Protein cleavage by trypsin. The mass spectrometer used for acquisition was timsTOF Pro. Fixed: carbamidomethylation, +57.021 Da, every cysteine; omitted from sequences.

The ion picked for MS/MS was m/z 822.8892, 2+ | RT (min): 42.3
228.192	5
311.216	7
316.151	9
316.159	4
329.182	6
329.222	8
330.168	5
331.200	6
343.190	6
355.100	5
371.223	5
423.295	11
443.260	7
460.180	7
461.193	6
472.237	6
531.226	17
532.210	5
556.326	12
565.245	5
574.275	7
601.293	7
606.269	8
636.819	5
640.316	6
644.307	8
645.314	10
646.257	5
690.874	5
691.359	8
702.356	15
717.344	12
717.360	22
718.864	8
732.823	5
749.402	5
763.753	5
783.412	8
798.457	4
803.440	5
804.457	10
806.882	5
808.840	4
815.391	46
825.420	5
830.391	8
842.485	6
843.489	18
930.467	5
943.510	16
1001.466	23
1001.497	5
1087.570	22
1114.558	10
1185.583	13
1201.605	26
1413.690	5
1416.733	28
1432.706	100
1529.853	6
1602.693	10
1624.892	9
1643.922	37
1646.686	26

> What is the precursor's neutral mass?
1643.764 Da, the result of (m/z minus 1.00728) times 2.

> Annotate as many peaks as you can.
316.151 -> y3, 460.180 -> b4, 531.226 -> b5, 601.293 -> y5, 644.307 -> b6, 815.391 -> y7, 830.391 -> b7, 1001.466 -> y8, 1114.558 -> y9, 1185.583 -> y10, 1413.690 -> y12

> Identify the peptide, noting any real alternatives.
ACDLAIWDVERPAE
Match confidence: 0.99

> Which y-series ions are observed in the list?
y3, y5, y7, y8, y9, y10 and y12.

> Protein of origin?
Imidazolonepropionase (hutI, B8H2S2), residues 370 to 383.

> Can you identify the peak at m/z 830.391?
The identity of the m/z 830.391 peak is b7: the first 7 residues (ACDLAIW), charge 1+.